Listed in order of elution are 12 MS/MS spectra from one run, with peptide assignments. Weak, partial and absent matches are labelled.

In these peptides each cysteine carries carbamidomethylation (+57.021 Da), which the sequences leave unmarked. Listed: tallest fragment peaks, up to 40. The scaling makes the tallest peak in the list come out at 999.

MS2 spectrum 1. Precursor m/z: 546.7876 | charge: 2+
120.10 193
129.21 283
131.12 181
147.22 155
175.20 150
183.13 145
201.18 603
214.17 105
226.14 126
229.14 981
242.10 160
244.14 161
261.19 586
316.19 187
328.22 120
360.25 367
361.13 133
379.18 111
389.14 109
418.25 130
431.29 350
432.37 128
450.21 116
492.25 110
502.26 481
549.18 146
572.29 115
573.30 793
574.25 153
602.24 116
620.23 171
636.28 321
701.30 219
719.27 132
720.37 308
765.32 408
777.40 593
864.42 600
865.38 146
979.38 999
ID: LN(+0.98)SGFAAAVNK
Reliability: 0.99
Identified fragments:
* 120.10 = Imm-F
* 147.22 = y(1)
* 201.18 = a(2)
* 229.14 = b(2)
* 244.14 = y(2)-NH3
* 261.19 = y(2)
* 316.19 = b(3)
* 360.25 = y(3)
* 389.14 = y(8)^2
* 431.29 = y(4)
* 432.37 = y(4) iso1
* 492.25 = a(5)
* 502.26 = y(5)
* 573.30 = y(6)
* 720.37 = y(7)
* 777.40 = y(8)
* 864.42 = y(9)
* 865.38 = y(9) iso1
* 979.38 = y(10)

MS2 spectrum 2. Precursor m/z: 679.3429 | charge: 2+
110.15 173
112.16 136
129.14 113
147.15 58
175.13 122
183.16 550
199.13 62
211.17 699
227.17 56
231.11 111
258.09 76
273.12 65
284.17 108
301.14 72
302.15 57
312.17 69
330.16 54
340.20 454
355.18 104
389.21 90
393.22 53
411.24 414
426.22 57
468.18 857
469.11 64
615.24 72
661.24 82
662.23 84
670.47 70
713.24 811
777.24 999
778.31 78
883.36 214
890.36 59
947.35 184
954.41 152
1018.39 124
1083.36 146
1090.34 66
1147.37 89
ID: (+26.02)-LAEAGIPTQM(+15.99)ER
Reliability: 0.90
Identified fragments:
* 112.16 = a(1)
* 175.13 = y(1)
* 183.16 = a(2)
* 211.17 = b(2)
* 312.17 = a(3)
* 340.20 = b(3)
* 389.21 = y(6)^2
* 393.22 = b(4)-H2O
* 411.24 = b(4)
* 468.18 = b(5)
* 469.11 = b(5) iso1
* 662.23 = y(5)-H2O
* 670.47 = precursor-H2O^2
* 777.24 = y(6)
* 778.31 = y(6) iso1
* 947.35 = y(8)
* 1018.39 = y(9)
* 1147.37 = y(10)

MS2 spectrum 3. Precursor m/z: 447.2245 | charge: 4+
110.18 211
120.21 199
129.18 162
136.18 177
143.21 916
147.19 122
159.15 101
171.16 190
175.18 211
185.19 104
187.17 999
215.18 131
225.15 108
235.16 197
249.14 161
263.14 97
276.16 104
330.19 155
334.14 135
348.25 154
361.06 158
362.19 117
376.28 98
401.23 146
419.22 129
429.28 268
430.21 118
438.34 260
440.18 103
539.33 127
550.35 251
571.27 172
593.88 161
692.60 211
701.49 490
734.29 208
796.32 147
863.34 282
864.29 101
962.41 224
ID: GITINTSHVEYD(-18.01)TPTR
Reliability: 0.50
Not ruled out: GITINTSHVEYDT(-18.01)PTR (0.35)
Identified fragments for the first candidate:
* 110.18 = Imm-H
* 136.18 = Imm-Y
* 143.21 = a(2)
* 171.16 = b(2)
* 175.18 = y(1)
* 187.17 = y(3)^2
* 276.16 = y(2)
* 539.33 = y(14)^3
* 550.35 = y(9)^2
* 571.27 = y(5)
* 593.88 = y(10)^2
* 701.49 = y(12)^2
* 734.29 = y(6)
* 863.34 = y(7)
* 864.29 = y(7) iso1
* 962.41 = y(8)

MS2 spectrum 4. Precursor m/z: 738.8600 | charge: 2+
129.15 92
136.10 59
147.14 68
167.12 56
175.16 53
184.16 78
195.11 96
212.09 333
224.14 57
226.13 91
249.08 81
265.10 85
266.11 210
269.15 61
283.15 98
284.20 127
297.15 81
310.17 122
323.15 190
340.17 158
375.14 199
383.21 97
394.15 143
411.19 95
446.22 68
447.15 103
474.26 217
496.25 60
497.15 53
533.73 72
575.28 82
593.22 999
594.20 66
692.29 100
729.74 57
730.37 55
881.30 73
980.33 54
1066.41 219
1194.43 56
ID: NPAGAPNYVPGEYK
Reliability: 0.99
Identified fragments:
* 129.15 = y(1)-H2O
* 136.10 = Imm-Y
* 147.14 = y(1)
* 184.16 = a(2)
* 195.11 = b(2)-NH3
* 212.09 = b(2)
* 265.10 = b(3)-H2O
* 266.11 = b(3)-NH3
* 283.15 = b(3)
* 310.17 = y(2)
* 323.15 = b(4)-NH3
* 340.17 = b(4)
* 383.21 = a(5)
* 394.15 = b(5)-NH3
* 411.19 = b(5)
* 496.25 = y(4)
* 533.73 = y(9)^2
* 575.28 = y(5)-H2O
* 593.22 = y(5)
* 594.20 = y(5) iso1
* 692.29 = y(6)
* 1066.41 = y(9)
* 1194.43 = y(11)

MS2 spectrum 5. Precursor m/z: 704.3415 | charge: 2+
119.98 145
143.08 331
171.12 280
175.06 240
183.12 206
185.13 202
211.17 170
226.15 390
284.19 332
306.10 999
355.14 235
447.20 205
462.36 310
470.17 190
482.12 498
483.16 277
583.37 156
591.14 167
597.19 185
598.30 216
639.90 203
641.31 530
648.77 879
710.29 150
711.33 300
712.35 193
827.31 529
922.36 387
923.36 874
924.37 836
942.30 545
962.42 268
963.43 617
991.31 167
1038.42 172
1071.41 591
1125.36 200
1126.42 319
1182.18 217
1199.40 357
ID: GLISDPDLN(+0.98)GSYR
Reliability: 0.40
Not ruled out: anything else (0.60)
Identified fragments:
* 143.08 = a(2)
* 171.12 = b(2)
* 175.06 = y(1)
* 284.19 = b(3)
* 482.12 = y(4)
* 583.37 = b(6)
* 597.19 = y(5)
* 710.29 = y(6)
* 922.36 = y(8)

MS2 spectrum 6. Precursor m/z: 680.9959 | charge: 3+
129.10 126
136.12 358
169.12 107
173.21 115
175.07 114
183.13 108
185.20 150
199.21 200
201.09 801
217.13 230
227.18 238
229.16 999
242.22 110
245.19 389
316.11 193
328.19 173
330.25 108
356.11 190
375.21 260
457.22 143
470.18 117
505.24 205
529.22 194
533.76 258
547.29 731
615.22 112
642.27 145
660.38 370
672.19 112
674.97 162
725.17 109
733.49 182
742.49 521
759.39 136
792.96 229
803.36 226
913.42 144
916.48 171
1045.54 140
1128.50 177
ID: VEVETPEENTGD(-18.01)VIGDLSR
Reliability: 0.75
Not ruled out: VEVETPEENT(-18.01)GDVIGDLSR (0.05); anything else (0.20)
Identified fragments for the first candidate:
* 175.07 = y(1)
* 201.09 = a(2)
* 229.16 = b(2)
* 328.19 = b(3)
* 375.21 = y(3)
* 457.22 = b(4) or y(9)^2
* 505.24 = b(9)-H2O^2
* 529.22 = y(5)-H2O
* 547.29 = y(5)
* 642.27 = b(12)^2 or y(6)-H2O
* 660.38 = y(6)
* 674.97 = precursor-H2O^3
* 733.49 = y(14)-H2O^2
* 742.49 = y(14)^2
* 759.39 = y(7)
* 792.96 = y(15)^2
* 913.42 = b(8) or y(9)
* 1128.50 = b(10) or y(11)

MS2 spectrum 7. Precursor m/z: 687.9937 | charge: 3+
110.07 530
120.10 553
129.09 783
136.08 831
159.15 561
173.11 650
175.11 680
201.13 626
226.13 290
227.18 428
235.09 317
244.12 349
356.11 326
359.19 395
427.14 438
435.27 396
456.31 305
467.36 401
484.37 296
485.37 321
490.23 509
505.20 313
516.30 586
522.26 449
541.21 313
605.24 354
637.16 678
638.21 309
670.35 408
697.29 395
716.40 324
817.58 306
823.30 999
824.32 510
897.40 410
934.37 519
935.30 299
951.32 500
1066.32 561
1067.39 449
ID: LSPLHSVYVDQWDW(+31.99)ER
Reliability: 0.65
Not ruled out: LSPLHSVYVDQW(+31.99)DWER (0.25)
Identified fragments for the first candidate:
* 110.07 = Imm-H
* 136.08 = Imm-Y
* 159.15 = Imm-W
* 173.11 = a(2)
* 175.11 = y(1)
* 201.13 = b(2)
* 522.26 = y(3)
* 637.16 = y(4)
* 638.21 = y(4) iso1
* 716.40 = b(7)-H2O
* 823.30 = y(5)
* 824.32 = y(5) iso1
* 897.40 = b(8)
* 951.32 = y(6)
* 1066.32 = y(7)
* 1067.39 = y(7) iso1

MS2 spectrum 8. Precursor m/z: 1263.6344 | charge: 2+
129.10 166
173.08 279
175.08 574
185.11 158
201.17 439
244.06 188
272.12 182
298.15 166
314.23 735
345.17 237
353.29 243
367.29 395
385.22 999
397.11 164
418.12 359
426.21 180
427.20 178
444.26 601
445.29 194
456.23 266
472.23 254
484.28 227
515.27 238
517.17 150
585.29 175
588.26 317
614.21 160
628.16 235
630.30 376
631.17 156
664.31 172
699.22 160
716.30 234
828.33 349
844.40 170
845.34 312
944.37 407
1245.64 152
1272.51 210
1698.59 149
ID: SILAVTNEPDVDQTVVQ(+0.98)QAVQDR
Reliability: 0.90
Not ruled out: SILAVTNEPDVDQTVVQQ(+0.98)AVQDR (0.05)
Identified fragments for the first candidate:
* 173.08 = a(2)
* 175.08 = y(1)
* 201.17 = b(2)
* 272.12 = y(2)-H2O
* 314.23 = b(3)
* 367.29 = b(4)-H2O
* 385.22 = b(4)
* 418.12 = y(3)
* 456.23 = a(5)
* 484.28 = b(5)
* 517.17 = y(4)
* 585.29 = b(6)
* 588.26 = y(5)
* 699.22 = b(7) or y(6)-NH3
* 716.30 = y(6)
* 828.33 = b(8)
* 845.34 = y(7)
* 944.37 = y(8)
* 1272.51 = y(11)
* 1698.59 = y(15)

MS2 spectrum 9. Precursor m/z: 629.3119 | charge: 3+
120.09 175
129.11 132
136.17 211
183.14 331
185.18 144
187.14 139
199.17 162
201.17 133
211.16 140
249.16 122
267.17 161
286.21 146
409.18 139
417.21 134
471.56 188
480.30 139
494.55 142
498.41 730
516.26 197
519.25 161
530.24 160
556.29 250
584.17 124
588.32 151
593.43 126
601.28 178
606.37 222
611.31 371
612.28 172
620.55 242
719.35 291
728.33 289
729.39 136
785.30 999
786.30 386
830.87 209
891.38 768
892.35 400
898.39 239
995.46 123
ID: RTNFSLN(+0.98)GPLGGDFSFR
Reliability: 0.90
Identified fragments:
* 120.09 = Imm-F
* 129.11 = a(1)
* 409.18 = y(3)
* 498.41 = y(9)^2
* 519.25 = b(4)
* 556.29 = y(4)
* 584.17 = y(11)^2
* 588.32 = b(5)-H2O
* 606.37 = b(5)
* 719.35 = b(6)
* 728.33 = y(6)
* 729.39 = y(6) iso1
* 785.30 = y(7)
* 786.30 = y(7) iso1
* 891.38 = b(8)
* 892.35 = b(8) iso1
* 898.39 = y(8)
* 995.46 = y(9)

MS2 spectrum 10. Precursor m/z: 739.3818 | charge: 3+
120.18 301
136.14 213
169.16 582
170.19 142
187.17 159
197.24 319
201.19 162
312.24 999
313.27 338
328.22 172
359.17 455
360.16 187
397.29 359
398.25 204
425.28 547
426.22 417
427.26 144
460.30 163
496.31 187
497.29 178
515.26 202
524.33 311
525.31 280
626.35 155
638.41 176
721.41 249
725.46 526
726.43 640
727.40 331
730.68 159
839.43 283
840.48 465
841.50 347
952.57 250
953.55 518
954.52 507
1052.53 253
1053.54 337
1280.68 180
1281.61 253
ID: not identified

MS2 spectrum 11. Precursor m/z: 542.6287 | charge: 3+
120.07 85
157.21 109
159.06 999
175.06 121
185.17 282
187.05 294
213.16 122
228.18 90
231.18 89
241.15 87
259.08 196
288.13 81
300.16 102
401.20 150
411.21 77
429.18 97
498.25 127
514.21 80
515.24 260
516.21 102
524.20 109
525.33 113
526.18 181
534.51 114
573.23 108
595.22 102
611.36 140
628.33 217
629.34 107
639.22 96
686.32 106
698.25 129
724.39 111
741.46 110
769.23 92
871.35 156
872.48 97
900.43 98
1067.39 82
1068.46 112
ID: SVEELN(-17.03)TELLNLLR
Reliability: 0.60
Not ruled out: SVEELNTELLN(-17.03)LLR (0.05); anything else (0.35)
Identified fragments for the first candidate:
* 159.06 = a(2)
* 175.06 = y(1)
* 187.05 = b(2)
* 288.13 = y(2)
* 401.20 = y(3)
* 498.25 = y(4)-NH3
* 515.24 = y(4)
* 516.21 = y(4) iso1
* 611.36 = y(5)-NH3
* 628.33 = y(5)
* 629.34 = y(5) iso1
* 724.39 = y(6)-NH3
* 741.46 = y(6)
* 1068.46 = y(9)

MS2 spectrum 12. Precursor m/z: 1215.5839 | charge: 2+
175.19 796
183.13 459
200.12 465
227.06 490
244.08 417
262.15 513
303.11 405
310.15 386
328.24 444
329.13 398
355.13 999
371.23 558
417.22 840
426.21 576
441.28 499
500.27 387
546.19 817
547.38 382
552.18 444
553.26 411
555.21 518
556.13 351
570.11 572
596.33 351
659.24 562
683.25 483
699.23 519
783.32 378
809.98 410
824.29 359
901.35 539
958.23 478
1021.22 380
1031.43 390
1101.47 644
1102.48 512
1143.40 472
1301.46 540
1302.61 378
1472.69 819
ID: GSPEQAEQMGISLAEELLENGAR picked at isotope +1
Reliability: 0.98
Identified fragments:
* 175.19 = y(1)
* 303.11 = y(3)
* 371.23 = b(4)
* 417.22 = y(4)
* 546.19 = y(5)
* 547.38 = y(5) iso1
* 552.18 = b(6)-H2O
* 570.11 = b(6)
* 659.24 = y(6)
* 699.23 = b(7)
* 901.35 = y(8)
* 958.23 = b(9)
* 1101.47 = y(10)
* 1102.48 = y(10) iso1
* 1301.46 = y(12)
* 1302.61 = y(12) iso1

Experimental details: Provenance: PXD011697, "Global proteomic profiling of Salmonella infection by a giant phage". The sample material stems from Salmonella phage SPN3US. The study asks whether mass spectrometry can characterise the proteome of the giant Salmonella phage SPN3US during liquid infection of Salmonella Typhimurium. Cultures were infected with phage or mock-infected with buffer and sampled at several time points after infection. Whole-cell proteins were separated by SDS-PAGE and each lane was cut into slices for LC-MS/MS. The sample: material: cells; medium: M9CA medium with glucose. Enzymatic digestion was performed using trypsin. The mass spectrometer used for acquisition was Orbitrap Fusion Lumos. Fragment m/z values are accurate only to about 0.5.